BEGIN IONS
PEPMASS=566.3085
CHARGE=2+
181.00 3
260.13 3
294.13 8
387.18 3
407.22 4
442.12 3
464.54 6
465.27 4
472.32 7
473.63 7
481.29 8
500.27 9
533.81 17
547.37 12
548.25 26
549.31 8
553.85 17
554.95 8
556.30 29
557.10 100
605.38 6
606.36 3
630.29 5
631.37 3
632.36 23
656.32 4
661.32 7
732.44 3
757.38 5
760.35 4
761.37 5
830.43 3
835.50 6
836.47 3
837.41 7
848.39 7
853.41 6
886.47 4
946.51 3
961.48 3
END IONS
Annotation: p-H2O++ at 557.10, y5+ at 632.36, b5+ at 500.27, y8++ at 481.29, y7+ at 848.39, y6+ at 761.37, y3+ at 407.22, y7-H2O+ at 830.43, y8+ at 961.48, y1+ at 181.00
Candidates, best first: {"VALSEPQPER[Label:13C(6)]": "99%"}
Monoisotopic mass: 1130.6027 Da | Mass error: -0.2 ppm | Matched intensity: 42% | Cleavages seen: 6 of 9 | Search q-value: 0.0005 | Species: Homo sapiens | Neutral mass: 1130.602 Da | Residues the ladder does not order: V1-A2, P6-Q7, P8-E9

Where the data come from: organism=Homo sapiens. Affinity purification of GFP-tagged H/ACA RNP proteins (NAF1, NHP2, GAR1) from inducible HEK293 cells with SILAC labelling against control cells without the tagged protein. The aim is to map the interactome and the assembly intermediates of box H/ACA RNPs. Proteolysis was carried out with trypsin. MS/MS acquired on LTQ Orbitrap Elite. Fragment masses are of low resolution, good to about 0.5 m/z.